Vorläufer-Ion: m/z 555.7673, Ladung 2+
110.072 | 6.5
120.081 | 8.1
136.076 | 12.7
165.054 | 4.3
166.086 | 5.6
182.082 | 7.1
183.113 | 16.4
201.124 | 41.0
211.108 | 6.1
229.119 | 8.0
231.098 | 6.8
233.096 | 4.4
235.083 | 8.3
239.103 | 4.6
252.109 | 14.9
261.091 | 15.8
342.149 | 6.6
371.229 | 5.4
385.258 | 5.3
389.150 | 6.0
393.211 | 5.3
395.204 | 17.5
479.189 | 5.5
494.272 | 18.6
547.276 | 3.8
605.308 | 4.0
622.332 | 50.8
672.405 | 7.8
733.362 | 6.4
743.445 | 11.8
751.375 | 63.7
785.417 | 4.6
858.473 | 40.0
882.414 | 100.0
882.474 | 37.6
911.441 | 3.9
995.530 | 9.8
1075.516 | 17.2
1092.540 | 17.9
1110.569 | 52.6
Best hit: EVMEQVRGY
Estimated confidence: 99%
Error: +2.3 ppm
Explained intensity: 56%
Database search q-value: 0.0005
Identified fragments:
- y1, 182.082
- y2, 239.103
- y3, 395.204
- y4, 494.272
- y5, 622.332
- y6, 751.375
- y7, 882.414
- b2, 229.119
- y5-NH3, 605.308
- y6-H2O, 733.362
- b2-H2O, 211.108
- b3-H2O, 342.149
- b8-H2O, 911.441
- a2, 201.124
- int. ME-CO, 233.096
- int. ME, 261.091
- int. MEQ, 389.150
- imm Y, 136.076

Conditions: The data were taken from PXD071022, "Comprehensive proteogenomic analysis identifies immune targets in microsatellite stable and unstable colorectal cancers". The sample comes from Homo sapiens. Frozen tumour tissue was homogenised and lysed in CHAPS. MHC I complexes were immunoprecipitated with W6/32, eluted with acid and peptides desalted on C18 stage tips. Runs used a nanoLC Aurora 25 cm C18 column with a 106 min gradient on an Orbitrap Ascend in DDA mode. Sample details: material: primary tumor tissue (colon); clinical group: colorectal adenocarcinoma; extract: HLA class I peptides (W6/32 immunoprecipitation). Protease digestion: not performed. Mass spectrometer: Orbitrap Ascend.